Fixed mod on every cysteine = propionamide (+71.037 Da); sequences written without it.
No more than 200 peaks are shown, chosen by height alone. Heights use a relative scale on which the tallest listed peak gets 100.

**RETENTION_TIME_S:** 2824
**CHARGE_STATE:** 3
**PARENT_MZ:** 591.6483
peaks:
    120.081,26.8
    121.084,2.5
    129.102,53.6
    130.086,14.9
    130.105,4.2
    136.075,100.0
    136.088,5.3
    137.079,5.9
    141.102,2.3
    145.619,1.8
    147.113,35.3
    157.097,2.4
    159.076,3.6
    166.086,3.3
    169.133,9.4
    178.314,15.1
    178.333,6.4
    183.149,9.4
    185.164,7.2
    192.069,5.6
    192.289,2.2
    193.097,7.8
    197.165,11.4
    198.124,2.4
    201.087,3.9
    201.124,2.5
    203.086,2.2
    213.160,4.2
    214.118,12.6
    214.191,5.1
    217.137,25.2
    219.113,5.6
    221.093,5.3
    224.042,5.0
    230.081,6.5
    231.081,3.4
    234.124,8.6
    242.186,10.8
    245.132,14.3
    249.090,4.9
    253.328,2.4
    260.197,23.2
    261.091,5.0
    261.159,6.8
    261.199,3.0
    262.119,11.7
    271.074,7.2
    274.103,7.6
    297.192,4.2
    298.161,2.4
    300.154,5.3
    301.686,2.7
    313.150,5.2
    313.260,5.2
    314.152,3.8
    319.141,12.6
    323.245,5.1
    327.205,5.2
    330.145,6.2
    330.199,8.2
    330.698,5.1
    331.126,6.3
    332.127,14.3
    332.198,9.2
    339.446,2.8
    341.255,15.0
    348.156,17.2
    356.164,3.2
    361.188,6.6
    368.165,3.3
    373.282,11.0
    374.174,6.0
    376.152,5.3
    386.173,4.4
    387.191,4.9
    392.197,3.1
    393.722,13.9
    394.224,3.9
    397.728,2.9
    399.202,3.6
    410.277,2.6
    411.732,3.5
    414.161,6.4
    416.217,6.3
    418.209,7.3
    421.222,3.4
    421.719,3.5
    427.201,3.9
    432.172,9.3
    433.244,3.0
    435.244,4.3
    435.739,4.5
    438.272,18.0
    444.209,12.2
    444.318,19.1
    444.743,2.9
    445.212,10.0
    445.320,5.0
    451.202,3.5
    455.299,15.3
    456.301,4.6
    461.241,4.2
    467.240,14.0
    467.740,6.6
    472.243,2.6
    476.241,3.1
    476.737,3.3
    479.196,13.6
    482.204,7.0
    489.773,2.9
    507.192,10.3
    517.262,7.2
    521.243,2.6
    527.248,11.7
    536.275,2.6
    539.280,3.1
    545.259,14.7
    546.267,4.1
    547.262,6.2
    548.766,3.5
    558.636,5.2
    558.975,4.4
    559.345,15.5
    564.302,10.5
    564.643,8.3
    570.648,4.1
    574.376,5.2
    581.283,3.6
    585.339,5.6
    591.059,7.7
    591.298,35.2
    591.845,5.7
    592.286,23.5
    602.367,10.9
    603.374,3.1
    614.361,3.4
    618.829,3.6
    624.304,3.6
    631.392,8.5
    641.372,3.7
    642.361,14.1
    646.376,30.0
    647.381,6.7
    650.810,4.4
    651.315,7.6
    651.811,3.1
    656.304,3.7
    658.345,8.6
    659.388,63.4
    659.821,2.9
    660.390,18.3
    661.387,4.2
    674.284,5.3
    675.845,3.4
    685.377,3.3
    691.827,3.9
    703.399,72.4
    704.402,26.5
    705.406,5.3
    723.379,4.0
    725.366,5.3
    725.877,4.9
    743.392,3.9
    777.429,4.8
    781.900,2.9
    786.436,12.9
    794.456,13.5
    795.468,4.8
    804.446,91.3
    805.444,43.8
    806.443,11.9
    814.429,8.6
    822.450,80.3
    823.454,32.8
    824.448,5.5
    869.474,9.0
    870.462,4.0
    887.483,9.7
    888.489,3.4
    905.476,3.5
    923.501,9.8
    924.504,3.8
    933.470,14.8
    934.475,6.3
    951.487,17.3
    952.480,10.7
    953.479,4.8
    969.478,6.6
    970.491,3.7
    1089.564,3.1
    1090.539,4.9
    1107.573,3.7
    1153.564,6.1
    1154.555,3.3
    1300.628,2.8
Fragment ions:
* 136.075 = Imm-Y
* 804.446 = y8+
* 822.450 = b7+
* 703.399 = y7+
* 659.388 = b6+
* 129.102 = y1-H2O+
* 805.444 = y8+ isotope
* 147.113 = y1+
* 823.454 = b7+ isotope
* 646.376 = y6+
* 120.081 = Imm-F
* 704.402 = y7+ isotope
* 260.197 = y2+
* 444.318 = y4+
* 660.390 = b6+ isotope
* 438.272 = b4-NH3+
* 951.487 = y9+
* 559.345 = y5+
* 455.299 = b4+
* 341.255 = b3+
* 130.086 = y1-NH3+
* 933.470 = y9-H2O+
* 642.361 = b6-NH3+
* 467.240 = y9-H2O++
* 393.722 = y8-H2O++
* 794.456 = a7+
* 786.436 = y8-H2O+
* 319.141 = internal-NFG
* 214.118 = internal-VN
* 806.443 = y8+ 2nd isotope
* 262.119 = internal-NF
* 373.282 = y3+
* 602.367 = b5+
* 242.186 = b2+
* 887.483 = y9-CH4SO+
* 234.124 = internal-NF-CO
* 631.392 = a6+
* 330.199 = b6++
* 193.097 = internal-GY-CO
* 651.315 = y12-NH3++
* 274.103 = internal-SDA
* 418.209 = internal-VNFG
* 185.164 = internal-IV-CO
* 482.204 = internal-NFGY
* 647.381 = y6+ isotope
* 467.740 = y9-H2O++ isotope
* 969.478 = b8+
* 361.188 = internal-VNF
* 331.126 = internal-GSDA
* 934.475 = y9-H2O+ isotope
* 1153.564 = y11-H2O+
* 137.079 = Imm-Y isotope
* 585.339 = b5-NH3+
* 221.093 = internal-GY
* 300.154 = internal-DAL
* 705.406 = y7+ 2nd isotope
* 313.260 = a3+
* 327.205 = internal-IVN
* 574.376 = a5+
* 214.191 = a2+
* 323.245 = b3-H2O+
* 330.698 = b6++ isotope
* 445.320 = y4+ isotope
* 387.191 = internal-SDAL
* 249.090 = internal-M(ox)T
* 456.301 = b4+ isotope
* 650.810 = y12-H2O++
* 130.105 = y1-H2O+ isotope
* 213.160 = internal-IV
* 394.224 = y8-H2O++ isotope
* 691.827 = b13-H2O++
* 1107.573 = y11-CH4SO+
* 656.304 = b12-H2O++
* 641.372 = b6-H2O+
* 159.076 = internal-TG
* 411.732 = b7++
* 548.766 = y10-H2O++
* 231.081 = internal-M(ox)T-H2O
* 888.489 = y9-CH4SO+ isotope
* 476.737 = b8-NH3++
* 603.374 = b5+ isotope
* 651.811 = y12-NH3++ isotope
* 476.241 = y9++
* 261.199 = y2+ isotope
* 659.821 = y12++
* 1300.628 = y12-H2O+
* 301.686 = b5++
* 121.084 = Imm-F isotope
Peptide call: KIVNFGYM(ox)TGSDALIK
Posterior probability: 99%
Error: +2.9 ppm
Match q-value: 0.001
Residues whose order the peaks leave open: K1-I2

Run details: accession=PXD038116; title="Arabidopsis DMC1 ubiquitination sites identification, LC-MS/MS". In vitro ubiquitinated recombinant DMC1 reduced with DTT, alkylated with acrylamide, FASP trypsin digestion; nanoLC (EASY-nLC 1200, C18) on Orbitrap Fusion Lumos, data-dependent HCD MS/MS. Conditions of this sample: organism: Arabidopsis thaliana; material: recombinant DMC1 protein purified from Escherichia coli; treatment: in vitro ubiquitination assay. Peptides were produced with trypsin as the protease. Analysis was carried out on Orbitrap Fusion Lumos.